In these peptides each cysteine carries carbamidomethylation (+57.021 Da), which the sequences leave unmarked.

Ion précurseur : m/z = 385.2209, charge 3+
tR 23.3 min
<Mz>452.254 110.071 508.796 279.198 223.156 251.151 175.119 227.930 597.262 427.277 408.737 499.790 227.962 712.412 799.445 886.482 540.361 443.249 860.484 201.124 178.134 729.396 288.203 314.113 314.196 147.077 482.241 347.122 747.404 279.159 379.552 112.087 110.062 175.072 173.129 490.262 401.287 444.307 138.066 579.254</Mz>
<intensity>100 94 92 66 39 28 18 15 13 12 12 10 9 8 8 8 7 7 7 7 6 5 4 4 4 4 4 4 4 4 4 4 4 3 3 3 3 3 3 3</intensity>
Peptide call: HLSSGDLLRR
Estimated probability: 0.99
Lower-ranked matches: none close
Elemental formula: C48H84N18O15 | Monoisotopic mass: 1152.6364 Da | Mass error: +3.9 ppm | Share of listed intensity explained: 88% | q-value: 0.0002 | Taxon: Heterocephalus glaber
Labelled peaks: [(175.119, "y1+"), (444.307, "y3+"), (279.198, "y4++"), (408.737, "y7++"), (452.254, "y8++"), (508.796, "y9++"), (251.151, "b2+"), (482.241, "b5+"), (597.262, "b6+"), (314.196, "y2-NH3+"), (427.277, "y3-NH3+"), (540.361, "y4-NH3+"), (712.412, "y6-NH3+"), (799.445, "y7-NH3+"), (886.482, "y8-NH3+"), (443.249, "y8-H2O++"), (499.790, "y9-H2O++"), (579.254, "b6-H2O+"), (223.156, "a2+"), (147.077, "internal SS-CO"), (173.129, "internal LS-CO"), (175.072, "internal SS"), (201.124, "internal LS"), (347.122, "internal SSGD"), (110.071, "H immonium"), (112.087, "R-NH3 immonium")]

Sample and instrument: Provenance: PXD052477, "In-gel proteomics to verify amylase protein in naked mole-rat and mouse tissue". Species in the dataset: Mus musculus and Heterocephalus glaber. The sample: extract: in-gel tryptic digest. Digestion of the proteins employed trypsin. MS instrument: Orbitrap Exploris 480 | fragmentation: HCD.